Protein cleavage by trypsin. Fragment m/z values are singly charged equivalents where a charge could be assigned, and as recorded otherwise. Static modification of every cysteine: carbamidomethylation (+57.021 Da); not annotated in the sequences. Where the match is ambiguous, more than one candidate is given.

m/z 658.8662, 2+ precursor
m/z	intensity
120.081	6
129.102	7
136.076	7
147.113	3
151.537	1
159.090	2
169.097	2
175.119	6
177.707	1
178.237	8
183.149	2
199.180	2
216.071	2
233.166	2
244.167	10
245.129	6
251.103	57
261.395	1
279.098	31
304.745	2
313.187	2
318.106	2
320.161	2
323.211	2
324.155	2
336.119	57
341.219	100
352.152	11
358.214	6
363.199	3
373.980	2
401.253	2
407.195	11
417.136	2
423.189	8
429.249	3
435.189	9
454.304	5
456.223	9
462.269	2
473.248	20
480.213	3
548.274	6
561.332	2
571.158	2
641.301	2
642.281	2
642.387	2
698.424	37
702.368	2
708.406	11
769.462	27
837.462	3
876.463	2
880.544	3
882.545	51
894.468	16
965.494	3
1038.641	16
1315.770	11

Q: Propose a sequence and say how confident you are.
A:
1) DYGVLAPFLPPK (prob. 99%)

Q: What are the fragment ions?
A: 120.08 = immonium F, 129.10 = y1-H2O, 136.08 = immonium Y, 147.11 = y1, 169.10 = int. AP, 244.17 = y2, 245.13 = int. PF, 251.10 = a2, 279.10 = b2, 318.11 = b3-H2O, 320.16 = int. YGV, 323.21 = y3-H2O, 336.12 = b3, 341.22 = y3, 358.21 = int. PFL, 407.20 = a4, 429.25 = int. LAPF, 435.19 = b4, 454.30 = y4, 548.27 = b5, 698.42 = y6, 769.46 = y7, 882.55 = y8, 1038.64 = y10

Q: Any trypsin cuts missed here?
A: No site was missed.

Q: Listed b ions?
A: b2, b3, b4 and b5.

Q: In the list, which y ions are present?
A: y1, y2, y3, y4, y6, y7, y8 and y10.

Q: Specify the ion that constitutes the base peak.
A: That's y3 at m/z 341.219, in other words the last 3 residues (PPK), charge 1+.